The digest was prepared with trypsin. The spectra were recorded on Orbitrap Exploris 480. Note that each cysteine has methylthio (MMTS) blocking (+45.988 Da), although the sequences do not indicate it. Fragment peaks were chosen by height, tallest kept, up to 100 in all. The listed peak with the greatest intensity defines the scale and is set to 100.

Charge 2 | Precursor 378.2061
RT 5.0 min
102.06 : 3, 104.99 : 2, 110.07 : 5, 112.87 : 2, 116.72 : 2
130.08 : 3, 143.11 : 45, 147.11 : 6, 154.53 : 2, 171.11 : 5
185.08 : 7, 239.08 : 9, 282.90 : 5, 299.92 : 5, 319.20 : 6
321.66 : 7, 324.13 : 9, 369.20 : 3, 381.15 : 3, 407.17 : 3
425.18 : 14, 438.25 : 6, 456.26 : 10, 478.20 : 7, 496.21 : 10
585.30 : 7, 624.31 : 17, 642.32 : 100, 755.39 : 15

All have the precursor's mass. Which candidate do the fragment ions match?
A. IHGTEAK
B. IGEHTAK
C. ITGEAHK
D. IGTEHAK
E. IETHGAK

It is B, IGEHTAK. In terms of matched b and y ions, the counts are 3 for A, 7 for B, 3 for C, 5 for D and 3 for E.

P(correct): 99%
Ions assigned:
102.06 Imm-E
110.07 Imm-H
147.11 y1
171.11 b2
319.20 y3
321.66 y6^2
324.13 GEH internal
369.20 precursor-18^2
425.18 GEHT internal
438.25 y4-18
456.26 y4
585.30 y5
624.31 y6-18
642.32 y6